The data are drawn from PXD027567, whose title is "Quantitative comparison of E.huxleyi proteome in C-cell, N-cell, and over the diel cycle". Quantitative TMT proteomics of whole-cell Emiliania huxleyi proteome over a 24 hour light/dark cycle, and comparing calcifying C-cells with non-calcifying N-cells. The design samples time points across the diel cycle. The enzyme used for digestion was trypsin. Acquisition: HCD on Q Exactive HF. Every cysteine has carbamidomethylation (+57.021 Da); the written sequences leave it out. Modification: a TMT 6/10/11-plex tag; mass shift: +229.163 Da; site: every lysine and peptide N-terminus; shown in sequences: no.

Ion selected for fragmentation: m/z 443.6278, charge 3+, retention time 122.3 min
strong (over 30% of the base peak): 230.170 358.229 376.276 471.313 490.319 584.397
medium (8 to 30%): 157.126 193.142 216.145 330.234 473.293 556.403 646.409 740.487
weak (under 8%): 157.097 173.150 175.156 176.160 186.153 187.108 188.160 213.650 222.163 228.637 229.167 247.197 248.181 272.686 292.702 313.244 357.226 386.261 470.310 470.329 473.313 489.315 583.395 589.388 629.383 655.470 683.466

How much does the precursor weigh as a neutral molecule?
By the relation M = (m/z − 1.00728) × 3, M is 1327.862 Da.

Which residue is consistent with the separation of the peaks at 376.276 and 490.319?
Gap: 114.043 | Match: asparagine (N) | Residue mass: 114.043

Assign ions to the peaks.
int. VG 157.097
intact tag 230.170
a1 330.234
b1 358.229
y1 376.276
b2 471.313
y2-NH3 473.293
y2 490.319
a3 556.403
b3 584.397
y3 589.388
y4-NH3 629.383
y4 646.409
a4 655.470
b4 683.466
b5 740.487

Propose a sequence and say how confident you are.
QLLVGVNK (0.99)